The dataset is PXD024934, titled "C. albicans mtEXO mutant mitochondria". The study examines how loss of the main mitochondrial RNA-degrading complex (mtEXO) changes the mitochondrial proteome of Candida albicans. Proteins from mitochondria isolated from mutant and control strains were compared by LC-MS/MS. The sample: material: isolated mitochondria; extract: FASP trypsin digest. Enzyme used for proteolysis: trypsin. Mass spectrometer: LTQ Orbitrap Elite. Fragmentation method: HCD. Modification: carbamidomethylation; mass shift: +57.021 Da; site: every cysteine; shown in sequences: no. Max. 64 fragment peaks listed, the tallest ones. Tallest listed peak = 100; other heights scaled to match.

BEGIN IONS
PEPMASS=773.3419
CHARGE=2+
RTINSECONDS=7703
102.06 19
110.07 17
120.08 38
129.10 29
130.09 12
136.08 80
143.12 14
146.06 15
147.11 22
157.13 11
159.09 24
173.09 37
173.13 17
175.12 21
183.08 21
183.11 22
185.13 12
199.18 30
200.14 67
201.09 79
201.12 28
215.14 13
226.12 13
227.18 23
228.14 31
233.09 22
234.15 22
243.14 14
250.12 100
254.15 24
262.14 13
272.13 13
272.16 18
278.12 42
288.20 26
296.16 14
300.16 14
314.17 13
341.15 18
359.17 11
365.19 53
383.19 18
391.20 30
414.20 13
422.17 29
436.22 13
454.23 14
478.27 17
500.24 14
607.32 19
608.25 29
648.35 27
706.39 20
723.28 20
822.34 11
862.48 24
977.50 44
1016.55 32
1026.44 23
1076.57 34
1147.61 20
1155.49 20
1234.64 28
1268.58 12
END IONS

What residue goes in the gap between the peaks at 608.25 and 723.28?
Peak-to-peak difference 115.03; matches aspartate (D), residue mass 115.03.

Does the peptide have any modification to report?
No, nothing to report.

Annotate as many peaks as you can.
102.06 -> immonium E, 120.08 -> immonium F, 129.10 -> y1-H2O, 130.09 -> y1-NH3, 136.08 -> immonium Y, 147.11 -> y1, 159.09 -> immonium W, 250.12 -> a2, 262.14 -> y2, 278.12 -> b2, 300.16 -> LEG internal, 391.20 -> b3, 422.17 -> y3, 608.25 -> y4, 723.28 -> y5, 1026.44 -> y8, 1155.49 -> y9, 1268.58 -> y10

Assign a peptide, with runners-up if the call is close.
NYLEGFVDWCDK - 99%